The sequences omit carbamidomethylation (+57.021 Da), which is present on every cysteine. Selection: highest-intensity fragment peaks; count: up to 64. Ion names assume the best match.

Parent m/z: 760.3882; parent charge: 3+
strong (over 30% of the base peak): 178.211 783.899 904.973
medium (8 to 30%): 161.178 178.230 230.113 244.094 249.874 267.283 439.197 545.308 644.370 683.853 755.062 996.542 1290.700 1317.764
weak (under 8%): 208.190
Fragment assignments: y4 at 545.308, y5 +V at 644.370, y12²⁺ at 683.853, y14²⁺ +SI at 783.899, y15²⁺ +K(+114.04) at 904.973, b3 +GGE at 244.094
Call: GGENIK(+114.04)SINQQSGAHVELQR
Conf.: 90%
Other candidates: n/a
Modified residues: a diglycine remnant of ubiquitin on K6 | Chemical formula: C93H155N33O34 | Mass error: +0.6 ppm | Intensity explained: 34% | Cleavages seen: 6 of 19 | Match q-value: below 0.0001 | Organism: Homo sapiens | Residues the ladder does not order: G1-E3, N4-I5, S7-I8, N9-H15, E17-R20

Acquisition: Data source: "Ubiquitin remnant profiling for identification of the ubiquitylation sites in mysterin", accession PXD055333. Organism: Homo sapiens. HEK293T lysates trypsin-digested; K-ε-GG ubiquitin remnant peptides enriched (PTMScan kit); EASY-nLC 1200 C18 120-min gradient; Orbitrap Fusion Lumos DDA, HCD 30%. Recorded for this sample: strain: HEK293T; material: cells; genotype: mysterin wild type overexpression; extract: K-ε-GG ubiquitin remnant peptide enrichment. enzyme=trypsin. The instrument was Orbitrap Fusion Lumos, and the fragmentation method was HCD.